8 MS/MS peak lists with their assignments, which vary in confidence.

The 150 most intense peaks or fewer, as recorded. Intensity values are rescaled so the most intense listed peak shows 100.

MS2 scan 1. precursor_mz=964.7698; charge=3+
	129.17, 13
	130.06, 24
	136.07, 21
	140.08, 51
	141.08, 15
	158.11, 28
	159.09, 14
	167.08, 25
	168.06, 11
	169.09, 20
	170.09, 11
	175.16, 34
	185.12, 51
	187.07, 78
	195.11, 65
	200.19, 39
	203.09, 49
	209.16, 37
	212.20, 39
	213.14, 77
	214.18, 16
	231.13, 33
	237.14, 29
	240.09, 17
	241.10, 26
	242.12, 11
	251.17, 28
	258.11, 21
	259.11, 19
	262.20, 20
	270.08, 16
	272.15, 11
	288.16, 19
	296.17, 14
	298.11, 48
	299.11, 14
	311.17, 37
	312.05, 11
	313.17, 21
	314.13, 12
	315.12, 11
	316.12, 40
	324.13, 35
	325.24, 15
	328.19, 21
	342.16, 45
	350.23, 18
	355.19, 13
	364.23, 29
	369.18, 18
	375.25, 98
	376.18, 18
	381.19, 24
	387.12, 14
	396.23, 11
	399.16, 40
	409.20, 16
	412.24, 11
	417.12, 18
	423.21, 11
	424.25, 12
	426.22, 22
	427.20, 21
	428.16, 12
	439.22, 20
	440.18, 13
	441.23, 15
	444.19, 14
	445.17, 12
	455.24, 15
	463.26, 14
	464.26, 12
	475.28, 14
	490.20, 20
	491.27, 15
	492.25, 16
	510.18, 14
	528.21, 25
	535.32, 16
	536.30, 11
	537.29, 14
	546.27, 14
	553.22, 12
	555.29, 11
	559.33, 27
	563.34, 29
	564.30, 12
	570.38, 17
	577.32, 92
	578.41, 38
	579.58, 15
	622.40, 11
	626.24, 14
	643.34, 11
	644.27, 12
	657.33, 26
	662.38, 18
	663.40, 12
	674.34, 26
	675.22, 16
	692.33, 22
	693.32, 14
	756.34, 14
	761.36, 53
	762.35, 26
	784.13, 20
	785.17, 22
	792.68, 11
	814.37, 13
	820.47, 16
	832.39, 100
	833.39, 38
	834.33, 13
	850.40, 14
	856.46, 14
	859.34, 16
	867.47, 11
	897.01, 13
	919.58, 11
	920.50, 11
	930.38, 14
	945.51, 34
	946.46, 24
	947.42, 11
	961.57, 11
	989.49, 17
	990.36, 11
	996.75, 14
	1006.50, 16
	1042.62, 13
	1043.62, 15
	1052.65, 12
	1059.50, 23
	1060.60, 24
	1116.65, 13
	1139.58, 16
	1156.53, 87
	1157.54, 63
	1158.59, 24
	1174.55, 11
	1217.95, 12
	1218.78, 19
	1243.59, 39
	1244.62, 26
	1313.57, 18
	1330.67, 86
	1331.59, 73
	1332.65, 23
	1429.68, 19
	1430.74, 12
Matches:
  ETEGEEQAQLLHVSSPNLAS[Phospho]DSDLSR	very strong, 98%
Mods: phosphorylation on S20
Assigned peaks: 175.16 y1, 203.09 a2, 213.14 b2-H2O, 231.13 b2, 262.20 y2, 342.16 b3-H2O, 375.25 y3, 376.18 y3 isotope, 399.16 b4-H2O, 417.12 b4, 490.20 y4, 528.21 b5-H2O, 546.27 b5, 577.32 y5, 578.41 y5 isotope, 692.33 y6, 761.36 y7-H3PO4, 762.35 y7-H3PO4 isotope, 832.39 y8-H3PO4, 833.39 y8-H3PO4 isotope, 859.34 y7, 930.38 y8, 945.51 y9-H3PO4, 946.46 y9-H3PO4 isotope, 1043.62 y9, 1059.50 y10-H3PO4, 1156.53 y11-H3PO4, 1243.59 y12-H3PO4, 1244.62 y12-H3PO4 isotope

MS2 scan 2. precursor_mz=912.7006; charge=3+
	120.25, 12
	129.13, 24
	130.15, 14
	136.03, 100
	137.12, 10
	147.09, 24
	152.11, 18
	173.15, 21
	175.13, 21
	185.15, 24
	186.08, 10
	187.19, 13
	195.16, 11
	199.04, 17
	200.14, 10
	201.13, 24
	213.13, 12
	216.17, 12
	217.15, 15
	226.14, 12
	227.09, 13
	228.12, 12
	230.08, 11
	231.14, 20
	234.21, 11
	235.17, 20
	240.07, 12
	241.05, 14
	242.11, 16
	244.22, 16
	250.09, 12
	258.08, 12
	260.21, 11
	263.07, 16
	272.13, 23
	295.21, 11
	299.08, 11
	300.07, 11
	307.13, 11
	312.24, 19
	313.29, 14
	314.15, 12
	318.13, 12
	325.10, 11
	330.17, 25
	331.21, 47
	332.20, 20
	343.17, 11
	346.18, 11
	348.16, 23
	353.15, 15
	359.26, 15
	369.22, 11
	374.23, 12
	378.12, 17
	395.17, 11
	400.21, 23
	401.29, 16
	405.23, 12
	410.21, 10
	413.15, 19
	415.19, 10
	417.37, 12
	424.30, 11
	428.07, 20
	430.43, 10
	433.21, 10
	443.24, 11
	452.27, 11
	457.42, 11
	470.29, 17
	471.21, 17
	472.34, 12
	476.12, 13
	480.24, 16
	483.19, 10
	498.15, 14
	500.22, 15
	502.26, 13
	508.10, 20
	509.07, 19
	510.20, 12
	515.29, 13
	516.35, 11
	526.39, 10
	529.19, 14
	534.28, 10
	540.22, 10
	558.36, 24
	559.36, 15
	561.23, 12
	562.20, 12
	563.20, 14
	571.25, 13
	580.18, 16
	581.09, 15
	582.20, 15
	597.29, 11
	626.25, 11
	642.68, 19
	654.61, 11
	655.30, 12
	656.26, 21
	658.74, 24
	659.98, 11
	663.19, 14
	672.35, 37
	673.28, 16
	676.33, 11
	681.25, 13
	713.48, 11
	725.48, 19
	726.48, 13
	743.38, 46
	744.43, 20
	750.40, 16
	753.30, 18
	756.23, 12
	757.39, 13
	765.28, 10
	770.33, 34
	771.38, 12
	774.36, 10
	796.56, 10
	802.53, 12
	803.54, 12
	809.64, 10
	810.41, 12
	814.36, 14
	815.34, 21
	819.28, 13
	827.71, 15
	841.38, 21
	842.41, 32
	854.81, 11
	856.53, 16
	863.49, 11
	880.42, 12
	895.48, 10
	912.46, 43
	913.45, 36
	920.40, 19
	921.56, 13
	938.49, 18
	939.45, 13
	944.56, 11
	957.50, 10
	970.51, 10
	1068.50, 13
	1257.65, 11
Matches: no peptide assigned

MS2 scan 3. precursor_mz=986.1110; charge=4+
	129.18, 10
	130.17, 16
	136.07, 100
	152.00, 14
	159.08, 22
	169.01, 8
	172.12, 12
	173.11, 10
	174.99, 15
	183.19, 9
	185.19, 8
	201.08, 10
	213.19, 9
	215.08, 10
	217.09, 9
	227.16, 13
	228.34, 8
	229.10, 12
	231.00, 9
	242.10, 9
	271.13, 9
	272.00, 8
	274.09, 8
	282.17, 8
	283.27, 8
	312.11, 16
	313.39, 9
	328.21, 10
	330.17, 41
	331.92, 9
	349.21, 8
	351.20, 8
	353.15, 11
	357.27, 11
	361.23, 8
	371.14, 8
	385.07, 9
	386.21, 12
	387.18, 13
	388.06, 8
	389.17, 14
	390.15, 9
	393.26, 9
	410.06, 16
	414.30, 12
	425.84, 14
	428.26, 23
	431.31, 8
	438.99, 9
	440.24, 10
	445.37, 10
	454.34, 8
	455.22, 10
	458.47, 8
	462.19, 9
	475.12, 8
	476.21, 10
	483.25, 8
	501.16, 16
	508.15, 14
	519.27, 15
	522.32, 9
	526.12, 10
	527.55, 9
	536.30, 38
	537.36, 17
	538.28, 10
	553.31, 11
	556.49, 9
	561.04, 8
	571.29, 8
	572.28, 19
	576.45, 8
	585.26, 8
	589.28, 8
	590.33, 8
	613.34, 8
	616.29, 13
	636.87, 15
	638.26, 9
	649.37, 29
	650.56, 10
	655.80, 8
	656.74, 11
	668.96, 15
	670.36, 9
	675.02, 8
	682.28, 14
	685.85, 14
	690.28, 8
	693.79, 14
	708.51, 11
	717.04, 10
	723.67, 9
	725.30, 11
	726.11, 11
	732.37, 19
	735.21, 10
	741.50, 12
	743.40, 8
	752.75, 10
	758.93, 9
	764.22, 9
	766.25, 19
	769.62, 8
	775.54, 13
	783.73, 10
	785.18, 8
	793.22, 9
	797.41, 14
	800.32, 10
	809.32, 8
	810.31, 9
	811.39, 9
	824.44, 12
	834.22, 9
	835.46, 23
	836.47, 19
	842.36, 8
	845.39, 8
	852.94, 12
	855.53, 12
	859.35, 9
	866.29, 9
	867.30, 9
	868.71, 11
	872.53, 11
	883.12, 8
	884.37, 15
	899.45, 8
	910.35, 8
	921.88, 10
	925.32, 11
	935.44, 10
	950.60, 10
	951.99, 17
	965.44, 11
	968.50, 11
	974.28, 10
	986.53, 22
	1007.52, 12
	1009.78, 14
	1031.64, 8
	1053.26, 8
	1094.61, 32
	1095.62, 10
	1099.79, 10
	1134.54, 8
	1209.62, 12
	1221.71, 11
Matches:
  AEQSHEDSS[Phospho]S[Phospho]EDSDVETDGQAS[Phospho]GGSDSGDWIFTIR	very weak, 10%
  AEQSHEDSS[Phospho]SEDS[Phospho]DVETDGQAS[Phospho]GGSDSGDWIFTIR	very weak, 10%
  AEQSHEDSS[Phospho]S[Phospho]EDSDVETDGQASGGS[Phospho]DSGDWIFTIR	very weak, 5%
  AEQSHEDSS[Phospho]SEDS[Phospho]DVETDGQASGGS[Phospho]DSGDWIFTIR	very weak, 5%
The site of the modification is ambiguous.
Assigned peaks under the best match: 159.08 W immonium, 201.08 b2, 271.13 y2-NH3, 312.11 b3-NH3, 371.14 y3-H2O, 389.17 y3, 519.27 y4-NH3, 536.30 y4, 537.36 y4 isotope, 553.31 b5, 649.37 y5, 650.56 y5 isotope, 682.28 b6, 835.46 y6, 866.29 b8-H2O, 867.30 b8-NH3, 884.37 b8, 1007.52 y8, 1094.61 y9, 1095.62 y9 isotope, 1209.62 y10

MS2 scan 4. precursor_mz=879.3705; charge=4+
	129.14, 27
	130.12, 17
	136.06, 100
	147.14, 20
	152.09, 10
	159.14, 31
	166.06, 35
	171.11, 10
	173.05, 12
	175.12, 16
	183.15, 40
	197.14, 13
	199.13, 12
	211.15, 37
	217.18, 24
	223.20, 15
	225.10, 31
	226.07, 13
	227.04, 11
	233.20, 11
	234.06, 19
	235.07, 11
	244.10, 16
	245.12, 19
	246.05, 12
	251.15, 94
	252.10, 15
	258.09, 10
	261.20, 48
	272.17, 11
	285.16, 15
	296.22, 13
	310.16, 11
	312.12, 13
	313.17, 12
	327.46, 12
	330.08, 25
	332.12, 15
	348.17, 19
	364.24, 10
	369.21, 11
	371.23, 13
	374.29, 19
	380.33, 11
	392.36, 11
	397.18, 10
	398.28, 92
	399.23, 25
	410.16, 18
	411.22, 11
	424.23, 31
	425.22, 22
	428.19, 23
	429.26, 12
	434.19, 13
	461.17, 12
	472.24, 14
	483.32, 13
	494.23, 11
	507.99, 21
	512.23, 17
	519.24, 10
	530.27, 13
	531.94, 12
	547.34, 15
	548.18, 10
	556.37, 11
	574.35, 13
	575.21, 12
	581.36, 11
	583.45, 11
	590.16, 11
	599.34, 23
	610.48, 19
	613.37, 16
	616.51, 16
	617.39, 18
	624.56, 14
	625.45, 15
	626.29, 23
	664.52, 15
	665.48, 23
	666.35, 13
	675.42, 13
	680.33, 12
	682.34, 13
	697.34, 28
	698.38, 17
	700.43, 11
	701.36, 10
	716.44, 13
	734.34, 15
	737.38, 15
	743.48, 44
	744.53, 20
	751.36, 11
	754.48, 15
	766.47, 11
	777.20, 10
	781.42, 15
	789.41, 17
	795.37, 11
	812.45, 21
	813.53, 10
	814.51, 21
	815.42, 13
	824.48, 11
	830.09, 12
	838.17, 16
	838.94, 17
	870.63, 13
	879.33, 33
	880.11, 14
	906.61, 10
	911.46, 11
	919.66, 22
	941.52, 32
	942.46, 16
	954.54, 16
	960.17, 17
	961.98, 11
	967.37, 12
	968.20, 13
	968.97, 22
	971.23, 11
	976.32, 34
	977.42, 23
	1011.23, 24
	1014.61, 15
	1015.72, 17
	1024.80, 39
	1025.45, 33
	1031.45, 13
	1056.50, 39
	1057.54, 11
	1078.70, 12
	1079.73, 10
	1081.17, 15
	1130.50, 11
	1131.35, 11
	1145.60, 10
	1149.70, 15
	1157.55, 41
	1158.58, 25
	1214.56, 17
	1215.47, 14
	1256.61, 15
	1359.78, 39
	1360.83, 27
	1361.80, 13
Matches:
  HSAESSTSEDNS[Phospho]PEHPYLPLVTDEDSWYNK	weak, 45%
  HSAESSTS[Phospho]EDNSPEHPYLPLVTDEDSWYNK	very weak, 20%
  HSAESSTSEDNSPEHPY[Phospho]LPLVTDEDSWYNK	very weak, 10%
  HSAESST[Phospho]SEDNSPEHPYLPLVTDEDSWYNK	very weak, 10%
The site of the modification is ambiguous.
Assigned peaks under the best match: 129.14 y1-H2O, 136.06 Y immonium, 147.14 y1, 159.14 W immonium, 197.14 a2, 225.10 b2, 261.20 y2, 296.22 b3, 424.23 y3, 494.23 b5-H2O, 512.23 b5, 599.34 b6, 680.33 y5-NH3, 682.34 b7-H2O, 697.34 y5, 700.43 b7, 789.41 b15-H3PO4^2+, 795.37 y6-NH3, 812.45 y6, 813.53 y6 isotope, 941.52 y7, 942.46 y7 isotope, 976.32 b18-H3PO4^2+, 1024.80 b18^2+ or b19-H3PO4^2+, 1031.45 b10, 1056.50 y8, 1057.54 y8 isotope, 1081.17 b20-H3PO4^2+, 1157.55 y9, 1158.58 y9 isotope, 1256.61 y10

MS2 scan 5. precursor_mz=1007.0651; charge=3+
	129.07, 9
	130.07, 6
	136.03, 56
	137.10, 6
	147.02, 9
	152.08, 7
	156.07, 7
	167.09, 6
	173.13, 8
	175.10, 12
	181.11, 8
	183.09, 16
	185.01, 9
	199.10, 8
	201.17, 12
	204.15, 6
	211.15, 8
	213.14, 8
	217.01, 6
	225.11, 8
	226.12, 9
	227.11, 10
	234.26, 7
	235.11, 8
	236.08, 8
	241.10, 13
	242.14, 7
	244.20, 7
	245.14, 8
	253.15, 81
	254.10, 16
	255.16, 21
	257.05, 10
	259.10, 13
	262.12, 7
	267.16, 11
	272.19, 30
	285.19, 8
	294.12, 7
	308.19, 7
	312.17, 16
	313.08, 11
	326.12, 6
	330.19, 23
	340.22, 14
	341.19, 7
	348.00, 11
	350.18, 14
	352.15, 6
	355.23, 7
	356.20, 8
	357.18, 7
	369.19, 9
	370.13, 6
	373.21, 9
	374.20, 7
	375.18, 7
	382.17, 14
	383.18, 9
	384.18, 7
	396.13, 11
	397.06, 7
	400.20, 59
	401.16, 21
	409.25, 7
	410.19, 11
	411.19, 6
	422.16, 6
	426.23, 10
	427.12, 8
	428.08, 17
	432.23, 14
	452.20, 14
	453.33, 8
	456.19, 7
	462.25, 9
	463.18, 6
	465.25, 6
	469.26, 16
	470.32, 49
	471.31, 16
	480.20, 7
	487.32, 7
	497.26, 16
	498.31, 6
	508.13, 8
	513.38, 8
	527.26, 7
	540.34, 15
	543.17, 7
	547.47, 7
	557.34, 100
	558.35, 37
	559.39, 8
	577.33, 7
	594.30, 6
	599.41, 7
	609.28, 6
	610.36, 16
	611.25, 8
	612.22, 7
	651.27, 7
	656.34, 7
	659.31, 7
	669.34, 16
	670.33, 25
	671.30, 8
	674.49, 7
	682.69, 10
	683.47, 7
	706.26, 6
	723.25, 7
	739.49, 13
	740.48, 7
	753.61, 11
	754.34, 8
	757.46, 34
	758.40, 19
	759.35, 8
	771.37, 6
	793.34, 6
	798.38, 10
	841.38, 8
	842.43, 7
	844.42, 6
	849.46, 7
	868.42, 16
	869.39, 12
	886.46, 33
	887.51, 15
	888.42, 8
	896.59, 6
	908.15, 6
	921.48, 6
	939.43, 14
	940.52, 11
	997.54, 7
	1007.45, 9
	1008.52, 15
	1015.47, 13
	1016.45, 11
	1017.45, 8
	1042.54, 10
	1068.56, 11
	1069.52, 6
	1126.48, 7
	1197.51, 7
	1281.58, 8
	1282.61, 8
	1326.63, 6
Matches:
  DHFPIEEAEEEDTS[Phospho]S[Phospho]QEESISPTPR	very weak, 35%
  DHFPIEEAEEEDT[Phospho]S[Phospho]SQEESISPTPR	very weak, 35%
  DHFPIEEAEEEDT[Phospho]SS[Phospho]QEESISPTPR	very weak, 30%
The site of the modification is ambiguous.
Assigned peaks under the best match: 175.10 y1, 225.11 a2, 235.11 b2-H2O, 253.15 b2, 255.16 y2-NH3, 272.19 y2, 355.23 y3-H2O, 356.20 y3-NH3, 373.21 y3, 382.17 b3-H2O, 400.20 b3, 401.16 b3 isotope, 469.26 a4, 470.32 y4, 471.31 y4 isotope, 497.26 b4, 498.31 b4 isotope, 540.34 y5-NH3, 557.34 y5, 558.35 y5 isotope, 610.36 b5, 611.25 b5 isotope, 670.33 y6, 671.30 y6 isotope, 757.46 y7, 758.40 y7 isotope, 798.38 y14-H3PO4^2+, 868.42 b7, 886.46 y8, 887.51 y8 isotope, 921.48 b8-H2O, 939.43 b8, 997.54 y9-H2O, 1015.47 y9, 1016.45 y9 isotope, 1068.56 b9, 1069.52 b9 isotope, 1197.51 b10, 1326.63 b11

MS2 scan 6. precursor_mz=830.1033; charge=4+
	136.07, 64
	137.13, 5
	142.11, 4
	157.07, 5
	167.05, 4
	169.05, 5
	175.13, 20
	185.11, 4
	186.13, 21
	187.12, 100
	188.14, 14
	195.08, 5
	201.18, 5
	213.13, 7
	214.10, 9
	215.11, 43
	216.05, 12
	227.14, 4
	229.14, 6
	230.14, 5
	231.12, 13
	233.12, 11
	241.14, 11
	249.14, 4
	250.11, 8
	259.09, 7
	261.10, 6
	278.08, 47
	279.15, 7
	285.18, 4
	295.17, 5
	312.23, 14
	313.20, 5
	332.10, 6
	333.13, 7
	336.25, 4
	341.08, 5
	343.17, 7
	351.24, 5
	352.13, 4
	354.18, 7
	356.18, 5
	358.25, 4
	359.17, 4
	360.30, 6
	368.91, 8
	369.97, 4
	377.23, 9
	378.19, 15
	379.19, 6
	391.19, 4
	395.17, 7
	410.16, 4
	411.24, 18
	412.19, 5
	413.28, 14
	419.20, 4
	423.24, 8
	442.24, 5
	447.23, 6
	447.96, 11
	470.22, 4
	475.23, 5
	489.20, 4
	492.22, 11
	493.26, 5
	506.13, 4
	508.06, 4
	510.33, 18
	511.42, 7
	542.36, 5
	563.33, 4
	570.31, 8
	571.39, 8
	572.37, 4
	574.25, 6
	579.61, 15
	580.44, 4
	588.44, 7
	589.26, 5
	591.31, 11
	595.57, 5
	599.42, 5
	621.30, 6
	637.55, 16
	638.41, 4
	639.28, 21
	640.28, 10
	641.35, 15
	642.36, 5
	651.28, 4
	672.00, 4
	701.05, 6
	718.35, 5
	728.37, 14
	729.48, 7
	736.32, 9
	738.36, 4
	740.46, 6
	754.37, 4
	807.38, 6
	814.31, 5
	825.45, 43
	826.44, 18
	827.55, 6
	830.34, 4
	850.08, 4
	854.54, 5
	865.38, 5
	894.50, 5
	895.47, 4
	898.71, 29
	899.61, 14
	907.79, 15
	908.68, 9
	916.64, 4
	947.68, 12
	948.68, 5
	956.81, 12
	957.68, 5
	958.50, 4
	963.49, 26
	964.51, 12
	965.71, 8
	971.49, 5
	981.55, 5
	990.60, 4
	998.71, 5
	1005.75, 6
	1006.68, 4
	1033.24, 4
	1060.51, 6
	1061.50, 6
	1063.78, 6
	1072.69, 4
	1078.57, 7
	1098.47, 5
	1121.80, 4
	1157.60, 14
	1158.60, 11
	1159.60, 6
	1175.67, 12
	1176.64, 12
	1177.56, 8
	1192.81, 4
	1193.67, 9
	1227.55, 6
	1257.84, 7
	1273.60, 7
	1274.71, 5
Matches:
  TLYNVEEEDNTPSTHFS[Phospho]PPSS[Phospho]PSMVVHR	moderate, 70%
  TLYNVEEEDNTPS[Phospho]THFSPPSS[Phospho]PSMVVHR	very weak, 10%
  TLYNVEEEDNTPST[Phospho]HFSPPSS[Phospho]PSMVVHR	very weak, 10%
The site of the modification is ambiguous.
Assigned peaks under the best match: 136.07 Y immonium, 175.13 y1, 187.12 a2, 215.11 b2, 312.23 y2, 378.19 b3, 411.24 y3, 412.19 y3 isotope, 413.28 y7^2+, 447.96 y8-H3PO4^2+, 475.23 b4-NH3, 492.22 b4, 510.33 y4, 511.42 y4 isotope, 591.31 b5, 641.35 y5, 642.36 y5 isotope, 728.37 y6, 729.48 y6 isotope, 807.38 y7-H2O, 825.45 y7, 826.44 y7 isotope, 894.50 y8-H3PO4, 981.55 y9-H3PO4, 1078.57 y10-H3PO4, 1175.67 y11-H3PO4, 1176.64 y10, 1177.56 y10 isotope, 1273.60 y11, 1274.71 y11 isotope

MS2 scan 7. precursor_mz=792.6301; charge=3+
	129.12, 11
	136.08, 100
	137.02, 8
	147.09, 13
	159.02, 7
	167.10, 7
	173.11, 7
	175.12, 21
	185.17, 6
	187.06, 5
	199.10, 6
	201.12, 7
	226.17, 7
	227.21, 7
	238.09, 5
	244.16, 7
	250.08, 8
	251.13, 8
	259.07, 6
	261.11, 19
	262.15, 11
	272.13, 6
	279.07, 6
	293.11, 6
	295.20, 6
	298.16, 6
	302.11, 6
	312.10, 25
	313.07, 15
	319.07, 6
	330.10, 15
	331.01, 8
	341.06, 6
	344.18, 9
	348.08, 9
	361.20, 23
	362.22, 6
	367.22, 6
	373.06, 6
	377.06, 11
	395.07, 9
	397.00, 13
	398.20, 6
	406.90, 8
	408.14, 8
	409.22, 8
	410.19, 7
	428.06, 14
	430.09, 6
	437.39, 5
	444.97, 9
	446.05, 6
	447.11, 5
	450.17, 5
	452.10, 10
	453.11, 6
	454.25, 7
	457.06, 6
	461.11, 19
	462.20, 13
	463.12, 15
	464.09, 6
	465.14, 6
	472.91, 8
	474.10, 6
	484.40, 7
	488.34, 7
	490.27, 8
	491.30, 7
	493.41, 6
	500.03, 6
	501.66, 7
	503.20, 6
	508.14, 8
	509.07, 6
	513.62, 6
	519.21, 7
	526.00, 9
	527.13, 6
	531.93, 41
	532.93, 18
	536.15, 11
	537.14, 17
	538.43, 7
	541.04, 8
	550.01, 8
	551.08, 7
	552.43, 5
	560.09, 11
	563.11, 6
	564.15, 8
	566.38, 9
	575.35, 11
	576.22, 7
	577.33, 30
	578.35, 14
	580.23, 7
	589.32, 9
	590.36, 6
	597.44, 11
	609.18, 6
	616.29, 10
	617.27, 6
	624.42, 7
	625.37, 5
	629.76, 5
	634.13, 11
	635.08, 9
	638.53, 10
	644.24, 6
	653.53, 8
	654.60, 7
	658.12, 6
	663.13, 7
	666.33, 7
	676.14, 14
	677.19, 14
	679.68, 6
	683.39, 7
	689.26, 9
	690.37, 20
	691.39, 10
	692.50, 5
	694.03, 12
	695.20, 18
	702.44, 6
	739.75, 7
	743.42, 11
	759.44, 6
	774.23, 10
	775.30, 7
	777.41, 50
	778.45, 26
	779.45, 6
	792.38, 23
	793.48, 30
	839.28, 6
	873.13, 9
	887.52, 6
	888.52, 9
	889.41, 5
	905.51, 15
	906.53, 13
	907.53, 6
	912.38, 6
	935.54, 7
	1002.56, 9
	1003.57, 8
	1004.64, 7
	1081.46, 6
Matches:
  SS[Phospho]YSS[Phospho]QHGGGVS[Phospho]PQSLSEWR	very weak, 20%
  SSYS[Phospho]S[Phospho]QHGGGVS[Phospho]PQSLSEWR	very weak, 20%
  SS[Phospho]YS[Phospho]SQHGGGVS[Phospho]PQSLSEWR	very weak, 15%
  S[Phospho]SYSS[Phospho]QHGGGVS[Phospho]PQSLSEWR	very weak, 15%
The site of the modification is ambiguous.
Assigned peaks under the best match: 136.08 Y immonium, 159.02 W immonium, 175.12 y1, 344.18 y2-NH3, 361.20 y2, 362.22 y2 isotope, 490.27 y3, 577.33 y4, 578.35 y4 isotope, 690.37 y5, 691.39 y5 isotope, 759.44 y6-H2O, 777.41 y6, 778.45 y6 isotope, 839.28 b7-H3PO4, 905.51 y7, 1002.56 y8

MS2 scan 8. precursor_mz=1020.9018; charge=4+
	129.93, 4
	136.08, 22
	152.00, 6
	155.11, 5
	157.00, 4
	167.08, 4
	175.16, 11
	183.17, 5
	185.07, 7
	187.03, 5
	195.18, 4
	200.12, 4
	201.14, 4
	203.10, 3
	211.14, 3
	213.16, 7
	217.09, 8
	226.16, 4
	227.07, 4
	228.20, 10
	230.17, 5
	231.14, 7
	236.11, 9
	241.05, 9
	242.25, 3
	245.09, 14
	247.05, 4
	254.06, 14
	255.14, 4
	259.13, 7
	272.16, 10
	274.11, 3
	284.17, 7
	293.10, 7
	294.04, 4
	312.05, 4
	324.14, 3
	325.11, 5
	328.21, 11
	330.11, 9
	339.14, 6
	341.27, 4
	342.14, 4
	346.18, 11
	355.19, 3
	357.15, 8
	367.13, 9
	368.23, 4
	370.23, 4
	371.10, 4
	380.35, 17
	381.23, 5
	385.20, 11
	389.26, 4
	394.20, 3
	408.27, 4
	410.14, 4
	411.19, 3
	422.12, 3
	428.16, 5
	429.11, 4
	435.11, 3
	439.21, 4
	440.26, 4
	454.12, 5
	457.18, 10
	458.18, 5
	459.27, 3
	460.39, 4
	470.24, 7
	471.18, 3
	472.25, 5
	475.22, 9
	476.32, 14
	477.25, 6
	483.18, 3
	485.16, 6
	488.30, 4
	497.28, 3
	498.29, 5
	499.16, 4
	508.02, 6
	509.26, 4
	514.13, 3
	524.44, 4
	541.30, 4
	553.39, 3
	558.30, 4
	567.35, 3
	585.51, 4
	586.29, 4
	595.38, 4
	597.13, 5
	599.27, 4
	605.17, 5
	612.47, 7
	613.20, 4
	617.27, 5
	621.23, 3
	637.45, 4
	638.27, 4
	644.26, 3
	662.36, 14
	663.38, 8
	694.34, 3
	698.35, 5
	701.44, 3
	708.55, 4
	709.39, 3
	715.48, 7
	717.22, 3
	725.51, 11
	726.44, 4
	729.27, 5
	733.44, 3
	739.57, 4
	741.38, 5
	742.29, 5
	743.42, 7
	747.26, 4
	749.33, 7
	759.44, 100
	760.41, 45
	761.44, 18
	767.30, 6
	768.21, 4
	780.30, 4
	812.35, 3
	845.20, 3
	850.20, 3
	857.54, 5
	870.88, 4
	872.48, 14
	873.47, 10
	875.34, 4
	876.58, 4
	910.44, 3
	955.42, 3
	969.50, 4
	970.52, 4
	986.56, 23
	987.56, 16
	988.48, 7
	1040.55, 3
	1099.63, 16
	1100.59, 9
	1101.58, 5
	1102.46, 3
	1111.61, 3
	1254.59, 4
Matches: unknown

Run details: Organism: Mus musculus. MS instrument: Orbitrap Fusion Lumos. MS2 resolution: low (0.5 m/z tolerance).